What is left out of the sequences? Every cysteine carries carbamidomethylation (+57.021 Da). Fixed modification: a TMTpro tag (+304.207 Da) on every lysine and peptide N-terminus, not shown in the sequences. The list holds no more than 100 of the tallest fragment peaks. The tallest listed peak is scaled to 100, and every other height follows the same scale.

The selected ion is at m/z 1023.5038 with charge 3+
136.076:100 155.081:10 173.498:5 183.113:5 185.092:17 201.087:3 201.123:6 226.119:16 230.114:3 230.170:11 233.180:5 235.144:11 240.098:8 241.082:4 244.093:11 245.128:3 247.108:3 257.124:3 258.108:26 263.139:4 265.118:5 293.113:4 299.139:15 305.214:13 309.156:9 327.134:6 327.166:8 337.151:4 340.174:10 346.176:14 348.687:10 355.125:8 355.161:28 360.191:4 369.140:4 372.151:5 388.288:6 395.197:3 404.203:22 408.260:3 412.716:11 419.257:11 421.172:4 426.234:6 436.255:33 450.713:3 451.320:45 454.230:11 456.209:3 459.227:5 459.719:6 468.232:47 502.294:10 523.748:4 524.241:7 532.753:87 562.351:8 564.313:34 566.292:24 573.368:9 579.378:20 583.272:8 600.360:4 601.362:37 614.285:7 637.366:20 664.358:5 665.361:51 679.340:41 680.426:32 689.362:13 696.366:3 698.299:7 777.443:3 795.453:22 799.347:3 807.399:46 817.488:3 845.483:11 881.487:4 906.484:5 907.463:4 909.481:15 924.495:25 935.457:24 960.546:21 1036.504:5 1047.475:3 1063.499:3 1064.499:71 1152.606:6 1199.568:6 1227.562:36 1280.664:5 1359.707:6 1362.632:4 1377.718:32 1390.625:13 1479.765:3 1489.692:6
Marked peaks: 451.320 -> y1 | 579.378 -> y2 | 680.426 -> y3 | 795.453 -> y4 | 924.495 -> y5 | 1152.606 -> y7 | 1280.664 -> y9 | 1377.718 -> y10 | 689.362 -> y10++ | 436.255 -> b1 | 564.313 -> b2 | 679.340 -> b3 | 807.399 -> b4 | 935.457 -> b5 | 1064.499 -> b6 | 1227.562 -> b7 | 1390.625 -> b8 | 1489.692 -> b9 | 562.351 -> y2-NH3 | 777.443 -> y4-H2O | 906.484 -> y5-H2O | 907.463 -> y5-NH3 | 1359.707 -> y10-H2O | 1047.475 -> b6-NH3 | 408.260 -> a1 | 1036.504 -> a6 | 1199.568 -> a7 | 1362.632 -> a8 | 155.081 -> internal-PG | 183.113 -> internal-VT-H2O | 201.087 -> internal-AE | 201.123 -> internal-VT | 226.119 -> internal-PGA | 230.114 -> internal-TQ | 235.144 -> internal-YV-CO | 240.098 -> internal-QE-H2O | 244.093 -> internal-QD | 257.124 -> internal-QQ | 258.108 -> internal-QE | 263.139 -> internal-YV | 265.118 -> internal-EY-CO | 293.113 -> internal-EY | 299.139 -> internal-YY-CO | 327.134 -> internal-YY | 327.166 -> internal-TPGA | 355.161 -> internal-PGAE | 372.151 -> internal-QDQ | 421.172 -> internal-QEY | 454.230 -> internal-PGAEV | 583.272 -> internal-PGAEVE | 136.076 -> Y immonium | 305.214 -> intact tag
Peptide candidates:
1) MQDQQEYYVTTPGAEVEDTQK (prob. 99%)
PTMs: only the fixed ones
Formula: C120[13C]14H208N28[15N]4O47S
Calculated monoisotopic mass: 3067.4941 Da
Matched intensity: 60%
Bonds covered: 17 of 20
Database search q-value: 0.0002
Measured neutral mass: 3067.490 Da
Stretches of unproven order: G13-A14, E15-V16

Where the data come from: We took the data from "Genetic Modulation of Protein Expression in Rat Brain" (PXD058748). The biological source of the sample is Rattus norvegicus. The sample: material: whole brain. The digesting enzyme was trypsin. Tandem mass spectra were obtained on Orbitrap Fusion by means of HCD fragmentation.